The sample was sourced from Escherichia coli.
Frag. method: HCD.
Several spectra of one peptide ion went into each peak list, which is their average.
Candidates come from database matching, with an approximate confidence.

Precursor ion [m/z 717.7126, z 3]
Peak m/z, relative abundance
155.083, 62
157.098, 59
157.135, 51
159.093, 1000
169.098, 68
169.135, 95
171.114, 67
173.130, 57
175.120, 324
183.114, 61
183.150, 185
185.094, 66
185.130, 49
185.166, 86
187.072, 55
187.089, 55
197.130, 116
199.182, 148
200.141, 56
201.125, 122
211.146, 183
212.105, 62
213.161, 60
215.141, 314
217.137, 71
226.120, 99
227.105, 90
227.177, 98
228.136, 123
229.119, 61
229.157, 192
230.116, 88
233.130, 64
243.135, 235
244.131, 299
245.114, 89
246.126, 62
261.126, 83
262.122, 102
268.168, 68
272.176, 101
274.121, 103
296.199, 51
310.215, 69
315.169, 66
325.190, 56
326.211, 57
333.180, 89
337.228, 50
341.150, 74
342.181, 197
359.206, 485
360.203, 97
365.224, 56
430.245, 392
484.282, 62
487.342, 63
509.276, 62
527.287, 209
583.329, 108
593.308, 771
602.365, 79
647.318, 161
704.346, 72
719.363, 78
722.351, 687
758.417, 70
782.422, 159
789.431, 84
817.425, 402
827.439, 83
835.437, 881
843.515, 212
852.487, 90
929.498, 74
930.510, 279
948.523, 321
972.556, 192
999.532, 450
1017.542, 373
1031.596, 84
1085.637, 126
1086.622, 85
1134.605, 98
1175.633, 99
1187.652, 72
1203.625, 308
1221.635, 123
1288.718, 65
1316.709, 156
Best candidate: FREVDAVLSWLLEYAPSR (prob. 99%)
Molecular formula: C100H151N25O28; Theoretical neutral mass: 2150.1160 Da; Cleavages seen: 11 of 17; Protein match: 4-diphosphocytidyl-2-C-methyl-D-erythritol kinase (ispE, P62615); Protein's organism: Escherichia coli
Fragment ions: int(PS-CO) at 157.098, imm W at 159.093, int(AP) at 169.098, int(AV) at 171.114, int(LS-CO) at 173.130, y1 at 175.120, int(LS-H2O) at 183.114, int(PS) at 185.094, int(VL-CO) at 185.166, int(DA) at 187.072, int(LL-CO) at 199.182, int(LS) at 201.125, int(VL) at 213.161, int(LE-CO) at 215.141, int(LL) at 227.177, int(EV) at 229.119, int(LE) at 243.135, int(SW-CO) at 246.126, int(SW) at 274.121, y3-NH3 at 342.181, y3 at 359.206, y3+i at 360.203, y4 at 430.245, b9(2+) at 509.276, y5 at 593.308, b5 at 647.318, y6-H2O at 704.346, y6 at 722.351, a7 at 789.431, b7 at 817.425, y7 at 835.437, b8 at 930.510, y8 at 948.523, b9-H2O at 999.532, b9 at 1017.542, y9 at 1134.605, a10 at 1175.633, b10 at 1203.625, y10 at 1221.635, a11 at 1288.718, b11 at 1316.709